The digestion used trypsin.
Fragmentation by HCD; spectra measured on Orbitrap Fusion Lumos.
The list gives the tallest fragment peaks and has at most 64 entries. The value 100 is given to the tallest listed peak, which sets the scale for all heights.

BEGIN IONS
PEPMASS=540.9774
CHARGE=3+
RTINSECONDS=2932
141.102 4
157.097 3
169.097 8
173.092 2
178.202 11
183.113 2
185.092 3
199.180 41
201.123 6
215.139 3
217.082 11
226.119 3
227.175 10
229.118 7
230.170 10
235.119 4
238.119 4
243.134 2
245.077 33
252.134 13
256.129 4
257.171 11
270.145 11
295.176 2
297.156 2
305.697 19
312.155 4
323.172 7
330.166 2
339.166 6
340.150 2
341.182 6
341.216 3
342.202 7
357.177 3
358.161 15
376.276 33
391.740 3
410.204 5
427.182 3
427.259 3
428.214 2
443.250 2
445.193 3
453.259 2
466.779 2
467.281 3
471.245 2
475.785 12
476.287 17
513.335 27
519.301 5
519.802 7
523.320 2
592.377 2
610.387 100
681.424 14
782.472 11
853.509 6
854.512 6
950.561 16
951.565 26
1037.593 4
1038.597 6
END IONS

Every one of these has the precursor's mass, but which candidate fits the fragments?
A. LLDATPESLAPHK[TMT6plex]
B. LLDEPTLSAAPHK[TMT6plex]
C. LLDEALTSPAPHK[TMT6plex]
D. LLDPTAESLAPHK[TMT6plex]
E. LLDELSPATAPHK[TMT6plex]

Option: E; peptide: LLDELSPATAPHK[TMT6plex].

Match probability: 99%
Interpreted peaks:
* 376.28 = y1 +K[TMT6plex]
* 513.34 = y2 +H
* 257.17 = y2 2+
* 610.39 = y3 +P
* 305.70 = y3 2+
* 681.42 = y4 +A
* 341.22 = y4 2+
* 782.47 = y5 +T
* 391.74 = y5 2+
* 853.51 = y6 +A
* 427.26 = y6 2+
* 950.56 = y7 +P
* 475.79 = y7 2+
* 1037.59 = y8 +S
* 519.30 = y8 2+
* 227.18 = b2 +LL
* 342.20 = b3 +D
* 471.25 = b4 +E
* 592.38 = y3-H2O
* 466.78 = y7-H2O 2+
* 199.18 = a2
* 443.25 = a4
* 141.10 = internal PA-CO
* 157.10 = internal SP-CO
* 169.10 = internal PA
* 173.09 = internal AT
* 183.11 = internal LS-H2O
* 185.09 = internal SP
* 201.12 = internal LS
* 215.14 = internal EL-CO
* 217.08 = internal DE-CO
* 229.12 = internal LD
* 235.12 = internal PH
* 238.12 = internal SPA-H2O
* 243.13 = internal EL
* 245.08 = internal DE
* 252.13 = internal PAT-H2O
* 256.13 = internal SPA
* 270.15 = internal PAT
* 312.16 = internal ELS-H2O
* 330.17 = internal ELS
* 340.15 = internal LDE-H2O
* 341.18 = internal PATA
* 357.18 = internal SPAT
* 358.16 = internal LDE
* 445.19 = internal DELS
* 230.17 = intact tag
* 854.51 = y6 M+1